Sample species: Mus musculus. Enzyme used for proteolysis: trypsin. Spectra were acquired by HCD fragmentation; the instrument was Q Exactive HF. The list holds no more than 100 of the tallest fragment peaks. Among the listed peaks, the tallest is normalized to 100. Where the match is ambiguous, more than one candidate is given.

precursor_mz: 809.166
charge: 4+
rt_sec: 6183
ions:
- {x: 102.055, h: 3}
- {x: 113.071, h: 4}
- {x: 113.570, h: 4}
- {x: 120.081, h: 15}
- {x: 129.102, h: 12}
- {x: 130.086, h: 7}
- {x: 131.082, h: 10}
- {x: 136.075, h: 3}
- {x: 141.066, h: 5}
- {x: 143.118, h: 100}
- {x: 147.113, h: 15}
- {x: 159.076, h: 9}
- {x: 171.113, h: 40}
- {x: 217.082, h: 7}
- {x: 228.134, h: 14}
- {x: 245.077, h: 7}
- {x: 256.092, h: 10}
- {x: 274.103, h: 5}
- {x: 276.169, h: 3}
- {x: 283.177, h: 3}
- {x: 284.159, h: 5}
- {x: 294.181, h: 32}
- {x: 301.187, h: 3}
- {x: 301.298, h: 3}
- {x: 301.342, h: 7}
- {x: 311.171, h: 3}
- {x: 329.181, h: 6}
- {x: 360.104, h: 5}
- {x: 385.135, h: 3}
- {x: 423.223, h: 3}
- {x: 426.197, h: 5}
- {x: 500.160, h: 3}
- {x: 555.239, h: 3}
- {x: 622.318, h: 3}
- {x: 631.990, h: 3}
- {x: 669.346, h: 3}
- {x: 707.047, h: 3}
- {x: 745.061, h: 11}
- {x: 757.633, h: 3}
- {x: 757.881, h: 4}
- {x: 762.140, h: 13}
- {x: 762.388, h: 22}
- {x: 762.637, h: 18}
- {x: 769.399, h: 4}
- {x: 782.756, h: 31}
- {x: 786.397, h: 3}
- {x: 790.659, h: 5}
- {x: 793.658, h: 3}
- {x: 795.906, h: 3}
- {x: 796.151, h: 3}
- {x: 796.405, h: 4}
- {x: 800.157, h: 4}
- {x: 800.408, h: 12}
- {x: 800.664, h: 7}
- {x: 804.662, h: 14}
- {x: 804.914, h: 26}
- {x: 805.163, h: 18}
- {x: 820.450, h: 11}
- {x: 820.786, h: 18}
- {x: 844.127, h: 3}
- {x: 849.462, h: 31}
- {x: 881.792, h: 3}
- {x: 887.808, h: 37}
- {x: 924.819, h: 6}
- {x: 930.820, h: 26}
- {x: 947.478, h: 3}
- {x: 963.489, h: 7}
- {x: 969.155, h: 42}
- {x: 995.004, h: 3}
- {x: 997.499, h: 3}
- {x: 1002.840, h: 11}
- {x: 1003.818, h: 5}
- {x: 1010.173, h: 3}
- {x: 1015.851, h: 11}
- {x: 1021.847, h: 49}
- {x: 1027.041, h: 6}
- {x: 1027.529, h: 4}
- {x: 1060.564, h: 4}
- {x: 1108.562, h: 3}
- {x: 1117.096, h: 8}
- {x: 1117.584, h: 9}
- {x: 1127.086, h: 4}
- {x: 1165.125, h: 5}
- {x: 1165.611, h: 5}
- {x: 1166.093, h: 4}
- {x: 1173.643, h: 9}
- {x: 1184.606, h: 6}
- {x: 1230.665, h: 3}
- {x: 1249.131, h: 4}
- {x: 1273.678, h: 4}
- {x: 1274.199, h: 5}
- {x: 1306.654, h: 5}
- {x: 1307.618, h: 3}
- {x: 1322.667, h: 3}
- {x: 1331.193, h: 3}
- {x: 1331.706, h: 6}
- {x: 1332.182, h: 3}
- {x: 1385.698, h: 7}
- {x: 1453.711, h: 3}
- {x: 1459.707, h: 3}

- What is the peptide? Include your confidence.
  GLGTDEDSILNLLTSRSNAQRQEIAQEFK
Probability: 99%
Other candidates: nothing close

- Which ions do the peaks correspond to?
  y1 147.113
y2 294.181
y3 423.223
y5 622.318
y17^3 669.346
y18^3 707.047
y19^2 1117.096
y19^3 745.061
y20^2 1173.643
y20^3 782.756
y21^3 820.450
y22^2 1273.678
y22^3 849.462
y23^2 1331.193
y23^3 887.808
y24^3 930.820
y25^3 969.155
y26^3 1002.840
y27^3 1021.847
b2 171.113
b3 228.134
b4 329.181
b24^2 1306.654
y1-18 129.102
y1-17 130.086
y2-18 276.169
y17-17^2 995.004
y19-17^2 1108.562
y20-17^2 1165.125
b4-18 311.171
b5-18 426.197
b6-18 555.239
a2 143.118
a4 301.187
prec-18^4 804.662
prec-17^4 804.914
GT-28 internal 131.082
GT-18 internal 141.066
GT internal 159.076
TD internal 217.082
DE internal 245.077
GTD-18 internal 256.092
GTD internal 274.103
DED internal 360.104
immonium E 102.055
immonium F 120.081
prec-17^4 isotope 805.163
y21^3 isotope 820.786